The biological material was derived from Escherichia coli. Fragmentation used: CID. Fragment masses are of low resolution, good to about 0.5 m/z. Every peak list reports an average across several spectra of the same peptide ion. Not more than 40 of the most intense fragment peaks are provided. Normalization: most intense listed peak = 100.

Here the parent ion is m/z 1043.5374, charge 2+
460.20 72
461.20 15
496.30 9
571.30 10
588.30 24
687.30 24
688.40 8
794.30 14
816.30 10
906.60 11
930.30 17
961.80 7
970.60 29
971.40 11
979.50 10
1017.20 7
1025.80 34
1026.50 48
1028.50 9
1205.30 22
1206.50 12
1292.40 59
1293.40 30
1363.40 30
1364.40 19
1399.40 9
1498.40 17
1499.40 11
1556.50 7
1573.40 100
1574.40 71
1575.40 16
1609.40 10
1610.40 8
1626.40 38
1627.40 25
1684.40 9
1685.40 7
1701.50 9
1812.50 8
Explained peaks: 460.20 y4, 588.30 y5, 687.30 y6, 816.30 y7, 930.30 y8, 1205.30 y10, 1292.40 y11, 1363.40 y12, 1573.40 y14, 1701.50 y15, 979.50 y17 2+, 794.30 b7, 1028.50 b9, 1399.40 b12, 1498.40 b13, 1626.40 b14, 1556.50 y14-NH3, 461.20 y4 M+1, 688.40 y6 M+1, 1206.50 y10 M+1, 1293.40 y11 M+1, 1364.40 y12 M+1, 1499.40 b13 M+1, 1574.40 y14 M+1, 1627.40 b14 M+1
First choice: KQQQPLASFQNEVQPSTR, confident
PTMs: none; Theoretical neutral mass: 2085.0603 Da; Intensity explained: 75%; Backbone bonds with an ion: 12 of 17; From protein: Tryptophan biosynthesis protein TrpCF (trpC, P00909); Location: 21-38; Order taken from the database: P5-L6, P15-R18